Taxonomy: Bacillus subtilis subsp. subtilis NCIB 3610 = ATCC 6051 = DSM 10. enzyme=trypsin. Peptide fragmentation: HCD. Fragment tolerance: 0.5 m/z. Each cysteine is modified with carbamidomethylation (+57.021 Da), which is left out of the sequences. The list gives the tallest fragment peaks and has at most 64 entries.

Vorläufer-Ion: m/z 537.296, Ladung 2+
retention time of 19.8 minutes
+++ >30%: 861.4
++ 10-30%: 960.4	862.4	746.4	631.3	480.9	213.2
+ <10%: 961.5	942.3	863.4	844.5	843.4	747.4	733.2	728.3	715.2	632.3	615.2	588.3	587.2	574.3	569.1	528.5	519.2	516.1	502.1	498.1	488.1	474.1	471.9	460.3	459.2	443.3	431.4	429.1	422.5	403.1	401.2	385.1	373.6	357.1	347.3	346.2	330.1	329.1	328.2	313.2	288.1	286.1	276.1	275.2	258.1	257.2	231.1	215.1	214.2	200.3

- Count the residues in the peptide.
  It has 10 residues.

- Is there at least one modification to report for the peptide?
  No, none.

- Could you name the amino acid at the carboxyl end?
  It is lysine (K).

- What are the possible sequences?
  LVDDGDIAKK
Assignment confidence: high
Other possibilities: nothing close

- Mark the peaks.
  213.2 b2
275.2 y2
346.2 y3
373.6 y7++
431.4 y8++
443.3 b4
459.2 y4
460.3 y4 isotope
471.9 y9-H2O++
480.9 y9++
587.2 a6
615.2 b6
631.3 y6
632.3 y6 isotope
746.4 y7
747.4 y7 isotope
843.4 y8-H2O
844.5 y8-H2O isotope
861.4 y8
862.4 y8 isotope
960.4 y9
961.5 y9 isotope

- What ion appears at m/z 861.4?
  m/z 861.4 is identified as y8, representing the last 8 residues (DDGDIAKK), charge 1+.

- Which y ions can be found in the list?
  y2, y3, y4, y6, y7, y8 and y9.